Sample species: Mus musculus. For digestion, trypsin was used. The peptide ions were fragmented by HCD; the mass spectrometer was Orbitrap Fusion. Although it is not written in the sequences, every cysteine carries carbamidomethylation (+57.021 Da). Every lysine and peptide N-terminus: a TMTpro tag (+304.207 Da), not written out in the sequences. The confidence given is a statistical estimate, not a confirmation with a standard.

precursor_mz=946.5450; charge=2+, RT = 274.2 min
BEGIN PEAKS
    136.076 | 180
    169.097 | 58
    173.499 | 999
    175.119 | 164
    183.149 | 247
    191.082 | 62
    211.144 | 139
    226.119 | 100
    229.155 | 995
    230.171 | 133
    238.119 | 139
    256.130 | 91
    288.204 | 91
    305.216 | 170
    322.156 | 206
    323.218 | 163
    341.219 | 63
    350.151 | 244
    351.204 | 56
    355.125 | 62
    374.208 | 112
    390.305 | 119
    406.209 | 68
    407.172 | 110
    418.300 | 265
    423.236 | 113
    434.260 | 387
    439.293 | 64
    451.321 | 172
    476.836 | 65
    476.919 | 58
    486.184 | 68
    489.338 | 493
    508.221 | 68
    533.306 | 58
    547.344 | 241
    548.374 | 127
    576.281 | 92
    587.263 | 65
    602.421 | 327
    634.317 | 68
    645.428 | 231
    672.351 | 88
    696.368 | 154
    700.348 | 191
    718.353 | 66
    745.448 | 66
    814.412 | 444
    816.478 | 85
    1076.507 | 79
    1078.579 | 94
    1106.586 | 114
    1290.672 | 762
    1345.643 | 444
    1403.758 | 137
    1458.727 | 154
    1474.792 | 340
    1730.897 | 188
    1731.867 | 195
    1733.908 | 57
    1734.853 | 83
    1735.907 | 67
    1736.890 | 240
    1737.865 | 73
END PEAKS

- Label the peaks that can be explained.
  175.119	y1+
533.306	y5+
696.368	y6+
1106.586	y10+
1290.672	y12+
1403.758	y13+
1474.792	y14+
418.300	b1+
489.338	b2+
602.421	b3+
390.305	a1+
238.119	internal SPA-H2O
256.130	internal SPA
136.076	Imm-Y
305.216	whole tag

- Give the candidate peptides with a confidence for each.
  LALPSPALEYTLGSR
Match confidence: 0.99

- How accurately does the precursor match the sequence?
  The calculated value is m/z 946.5443, and the resulting error is +0.8 ppm.